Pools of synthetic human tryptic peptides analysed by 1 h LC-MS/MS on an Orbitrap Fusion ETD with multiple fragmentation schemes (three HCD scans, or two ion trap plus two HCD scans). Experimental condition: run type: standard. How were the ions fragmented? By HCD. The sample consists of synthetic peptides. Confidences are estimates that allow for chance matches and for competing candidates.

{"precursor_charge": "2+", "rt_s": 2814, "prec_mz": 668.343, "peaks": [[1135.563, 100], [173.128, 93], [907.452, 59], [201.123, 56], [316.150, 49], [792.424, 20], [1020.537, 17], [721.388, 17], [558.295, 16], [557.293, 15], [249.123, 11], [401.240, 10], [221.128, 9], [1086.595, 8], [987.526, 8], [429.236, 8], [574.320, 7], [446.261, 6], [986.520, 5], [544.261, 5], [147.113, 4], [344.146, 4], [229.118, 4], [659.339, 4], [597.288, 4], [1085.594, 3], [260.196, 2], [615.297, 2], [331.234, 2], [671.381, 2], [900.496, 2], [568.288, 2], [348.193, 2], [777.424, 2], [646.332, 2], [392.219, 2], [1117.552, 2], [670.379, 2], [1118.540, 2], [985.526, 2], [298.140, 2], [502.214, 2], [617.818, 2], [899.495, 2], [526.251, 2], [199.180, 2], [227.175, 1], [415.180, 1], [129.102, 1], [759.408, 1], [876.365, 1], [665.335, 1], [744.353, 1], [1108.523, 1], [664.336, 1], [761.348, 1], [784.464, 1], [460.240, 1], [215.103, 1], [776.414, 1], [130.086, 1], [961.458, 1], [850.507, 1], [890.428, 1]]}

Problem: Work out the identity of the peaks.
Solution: y1 = 147.113, y2 = 260.196, y3 = 331.234, y4 = 446.261, y5 = 574.320, y6 = 721.388, y7 = 792.424, y8 = 907.452, y9 = 1020.537, y10 = 1135.563, y10^2 = 568.288, y11^2 = 617.818, b2 = 201.123, b3 = 316.150, b4 = 429.236, b5 = 544.261, b6 = 615.297, b8 = 890.428, y1-18 = 129.102, y1-17 = 130.086, y5-17 = 557.293, y10-18 = 1117.552, y10-17 = 1118.540, b3-18 = 298.140, b5-18 = 526.251, b6-18 = 597.288, b7-18 = 744.353, a2 = 173.128, a4 = 401.240, parent-18^2 = 659.339, internal VD = 215.103, internal DI = 229.118, internal DID = 344.146, internal DIDA = 415.180

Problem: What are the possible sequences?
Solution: TVDIDAFQDALK (confident)
Apparently also in the isolation window: TFVSDLLPPTDK (2+, m/z 666.86): b2 = 249.123, b3 = 348.193, y4 = 460.240, y6 = 670.379, b7 = 776.414, y9 = 985.526